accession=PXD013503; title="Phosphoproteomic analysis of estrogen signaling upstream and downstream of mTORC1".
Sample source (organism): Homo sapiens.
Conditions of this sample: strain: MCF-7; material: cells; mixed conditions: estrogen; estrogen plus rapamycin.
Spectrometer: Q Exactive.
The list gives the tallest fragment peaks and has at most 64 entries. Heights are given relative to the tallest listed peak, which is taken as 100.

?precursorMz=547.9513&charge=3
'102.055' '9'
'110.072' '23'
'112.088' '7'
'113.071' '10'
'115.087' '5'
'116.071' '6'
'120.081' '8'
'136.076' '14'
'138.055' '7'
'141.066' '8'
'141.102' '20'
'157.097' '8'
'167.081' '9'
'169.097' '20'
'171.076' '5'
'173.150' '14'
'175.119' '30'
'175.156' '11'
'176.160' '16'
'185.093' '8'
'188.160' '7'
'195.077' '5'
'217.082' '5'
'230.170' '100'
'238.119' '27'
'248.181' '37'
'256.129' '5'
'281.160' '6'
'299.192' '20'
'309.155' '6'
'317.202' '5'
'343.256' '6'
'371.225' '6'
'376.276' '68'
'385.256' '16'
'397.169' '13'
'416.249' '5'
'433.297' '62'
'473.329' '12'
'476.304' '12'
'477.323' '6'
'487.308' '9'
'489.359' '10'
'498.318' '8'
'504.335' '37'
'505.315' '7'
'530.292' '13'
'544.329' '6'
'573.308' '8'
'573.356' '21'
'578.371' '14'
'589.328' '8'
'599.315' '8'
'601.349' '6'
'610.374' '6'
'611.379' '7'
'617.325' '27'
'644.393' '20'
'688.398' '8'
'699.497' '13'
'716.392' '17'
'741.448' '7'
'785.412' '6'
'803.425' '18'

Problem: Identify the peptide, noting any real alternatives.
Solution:
1) [+229.1629]-WNSVSPAS[+79.9663]AGK[+229.1629] | 0.99

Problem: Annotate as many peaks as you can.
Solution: y1 at 376.276 | y2 at 433.297 | y3 at 504.335 | b1 at 416.249 | b2 at 530.292 | b3 at 617.325 | b4 at 716.392 | b5 at 803.425 | y3-17 at 487.308 | y4-98 at 573.356 | y5-98 at 644.393 | y6-98 at 741.448 | y6-98^2+ at 371.225 | b3-18 at 599.315 | b5-18 at 785.412 | a3 at 589.328 | a4 at 688.398 | int SPA-18 at 238.119 | int SPA at 256.129 | cleaved tag at 230.170

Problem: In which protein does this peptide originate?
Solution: Protein LYRIC (MTDH, Q86UE4), residues 304 to 314.